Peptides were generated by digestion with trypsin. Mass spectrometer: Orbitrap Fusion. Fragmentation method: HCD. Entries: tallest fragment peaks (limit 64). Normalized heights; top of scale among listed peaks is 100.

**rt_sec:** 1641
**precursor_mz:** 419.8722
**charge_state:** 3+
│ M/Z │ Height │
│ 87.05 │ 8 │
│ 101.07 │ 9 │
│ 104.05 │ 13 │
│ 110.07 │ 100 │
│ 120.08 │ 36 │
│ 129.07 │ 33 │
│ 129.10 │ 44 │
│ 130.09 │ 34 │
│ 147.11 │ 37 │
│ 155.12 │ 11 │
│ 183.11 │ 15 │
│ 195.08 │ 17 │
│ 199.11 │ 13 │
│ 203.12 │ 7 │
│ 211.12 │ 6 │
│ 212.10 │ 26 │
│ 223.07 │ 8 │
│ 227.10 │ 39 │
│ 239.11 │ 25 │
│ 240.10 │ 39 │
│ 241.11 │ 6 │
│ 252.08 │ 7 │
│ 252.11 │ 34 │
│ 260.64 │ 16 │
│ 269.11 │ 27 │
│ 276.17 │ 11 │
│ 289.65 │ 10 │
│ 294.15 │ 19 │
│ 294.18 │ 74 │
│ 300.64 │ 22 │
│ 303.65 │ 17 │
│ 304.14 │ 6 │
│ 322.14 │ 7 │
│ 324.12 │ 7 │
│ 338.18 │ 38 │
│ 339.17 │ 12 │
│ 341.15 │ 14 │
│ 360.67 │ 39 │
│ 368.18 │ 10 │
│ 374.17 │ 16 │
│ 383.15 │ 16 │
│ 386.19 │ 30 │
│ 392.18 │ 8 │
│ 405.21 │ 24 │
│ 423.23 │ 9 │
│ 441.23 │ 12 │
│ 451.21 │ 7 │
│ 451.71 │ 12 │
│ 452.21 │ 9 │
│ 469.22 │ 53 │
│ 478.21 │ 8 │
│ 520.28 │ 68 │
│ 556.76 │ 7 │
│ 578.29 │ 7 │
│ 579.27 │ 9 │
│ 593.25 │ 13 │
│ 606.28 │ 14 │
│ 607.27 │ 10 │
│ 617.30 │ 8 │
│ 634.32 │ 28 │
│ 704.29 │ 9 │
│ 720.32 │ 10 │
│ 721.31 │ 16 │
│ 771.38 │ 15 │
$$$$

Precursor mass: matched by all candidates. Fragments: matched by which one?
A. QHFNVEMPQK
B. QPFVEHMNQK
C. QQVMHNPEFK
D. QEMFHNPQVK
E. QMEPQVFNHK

The peptide is QQVMHNPEFK (C). Number of matched b and y ions: 1 for A, 1 for B, 9 for C, 1 for D and 1 for E.

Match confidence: 99%
Peak assignments:
87.05,imm(N)
101.07,a1
104.05,imm(M)
110.07,imm(H)
120.08,imm(F)
129.10,y1-H2O
130.09,y1-NH3
147.11,y1
199.11,internal PE-CO
212.10,internal NP
227.10,internal PE
239.11,b2-H2O
240.10,b2-NH3
241.11,internal MH-CO
252.11,internal HN
260.64,y4^2
269.11,internal MH
276.17,y2-H2O
294.18,y2
303.65,b5-H2O^2
338.18,b3-H2O
339.17,b3-NH3
341.15,internal NPE
360.67,b6-H2O^2
368.18,internal VMH
374.17,internal PEF
383.15,internal MHN
386.19,y6^2
405.21,y3-H2O
423.23,y3
451.71,y7^2
469.22,b4-H2O
478.21,internal HNPE
520.28,y4
556.76,y9-NH3^2
606.28,b5-H2O
607.27,b5-NH3
617.30,y5-NH3
634.32,y5
720.32,b6-H2O
721.31,b6-NH3
771.38,y6